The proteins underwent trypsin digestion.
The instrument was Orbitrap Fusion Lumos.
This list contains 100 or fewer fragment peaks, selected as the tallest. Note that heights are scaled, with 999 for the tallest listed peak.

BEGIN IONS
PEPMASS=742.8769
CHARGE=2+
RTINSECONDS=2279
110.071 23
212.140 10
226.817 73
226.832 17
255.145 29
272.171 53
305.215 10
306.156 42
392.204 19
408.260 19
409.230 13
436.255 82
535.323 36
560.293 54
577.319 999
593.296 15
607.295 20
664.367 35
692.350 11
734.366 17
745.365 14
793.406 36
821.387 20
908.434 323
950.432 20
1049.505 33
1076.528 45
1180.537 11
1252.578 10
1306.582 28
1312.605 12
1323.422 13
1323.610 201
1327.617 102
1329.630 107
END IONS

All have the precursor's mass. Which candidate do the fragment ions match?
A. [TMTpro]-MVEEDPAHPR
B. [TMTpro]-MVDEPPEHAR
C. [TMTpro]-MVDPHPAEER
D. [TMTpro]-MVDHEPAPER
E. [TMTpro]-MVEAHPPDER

It's A: [TMTpro]-MVEEDPAHPR. Matching the b and y ions to the spectrum gives 14 for A, 4 for B, 4 for C, 4 for D and 6 for E.

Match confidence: 0.99
Peak labels: 272.171 is y2, 409.230 is y3, 577.319 is y5, 692.350 is y6, 821.387 is y7, 950.432 is y8, 1049.505 is y9, 436.255 is b1, 535.323 is b2, 664.367 is b3, 793.406 is b4, 908.434 is b5, 1076.528 is b7, 607.295 is b8++, 255.145 is y2-NH3, 392.204 is y3-NH3, 560.293 is y5-NH3, 408.260 is a1, 734.366 is parent-NH3++, 306.156 is internal PAH, 110.071 is imm(H), 305.215 is cleaved tag